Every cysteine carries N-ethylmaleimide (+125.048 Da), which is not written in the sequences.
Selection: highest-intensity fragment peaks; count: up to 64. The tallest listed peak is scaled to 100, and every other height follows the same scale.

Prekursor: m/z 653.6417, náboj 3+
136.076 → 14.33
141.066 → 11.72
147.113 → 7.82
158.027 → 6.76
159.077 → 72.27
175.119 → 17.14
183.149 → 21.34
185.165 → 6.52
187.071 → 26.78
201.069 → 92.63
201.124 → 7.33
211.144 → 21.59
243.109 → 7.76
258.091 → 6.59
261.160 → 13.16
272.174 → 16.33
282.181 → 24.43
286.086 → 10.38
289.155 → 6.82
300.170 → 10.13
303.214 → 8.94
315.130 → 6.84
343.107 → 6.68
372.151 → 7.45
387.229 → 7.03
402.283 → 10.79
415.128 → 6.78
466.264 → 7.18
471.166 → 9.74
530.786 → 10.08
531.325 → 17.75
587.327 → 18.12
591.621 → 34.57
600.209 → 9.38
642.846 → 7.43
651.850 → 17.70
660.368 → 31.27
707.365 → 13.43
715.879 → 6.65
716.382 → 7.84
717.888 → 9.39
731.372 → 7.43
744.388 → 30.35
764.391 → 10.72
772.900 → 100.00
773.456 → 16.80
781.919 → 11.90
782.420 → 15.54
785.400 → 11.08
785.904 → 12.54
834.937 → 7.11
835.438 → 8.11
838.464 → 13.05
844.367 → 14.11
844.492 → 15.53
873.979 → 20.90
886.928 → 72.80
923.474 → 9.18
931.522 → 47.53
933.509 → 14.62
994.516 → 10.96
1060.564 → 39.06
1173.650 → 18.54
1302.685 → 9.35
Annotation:
- y1, 147.11
- y2, 303.21
- y3, 402.28
- y4, 531.33
- y5, 660.37
- y6, 773.46
- y6²⁺, 387.23
- y7, 844.49
- y8, 931.52
- y8²⁺, 466.26
- y9, 1060.56
- y9²⁺, 530.79
- y10, 1173.65
- y10²⁺, 587.33
- y11, 1302.69
- y11²⁺, 651.85
- y12²⁺, 715.88
- y13²⁺, 744.39
- y14²⁺, 772.90
- y15²⁺, 886.93
- y15³⁺, 591.62
- b2, 187.07
- b3, 415.13
- y11-H2O²⁺, 642.85
- y12-NH3²⁺, 707.37
- y14-NH3²⁺, 764.39
- a2, 159.08
- internal GGQ, 243.11
- internal CG-CO, 258.09
- internal CG, 286.09
- internal GQE, 315.13
- internal CGG, 343.11
- internal GGQE, 372.15
- internal CGGQ, 471.17
- y12²⁺ M+1, 716.38
Candidates:
- DACGGQELESALEEVRK (0.99)
Mods: only the fixed ones; Chemical formula: C80H131N23O32S; Theoretical neutral mass: 1957.9051 Da; Error: -0.9 ppm; Backbone bonds with an ion: 15 of 16

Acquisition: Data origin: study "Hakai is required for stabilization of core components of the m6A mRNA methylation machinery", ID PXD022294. The material is from Drosophila melanogaster. Digested with trypsin. Instrument used: Q Exactive Plus. Fragmentation used: HCD.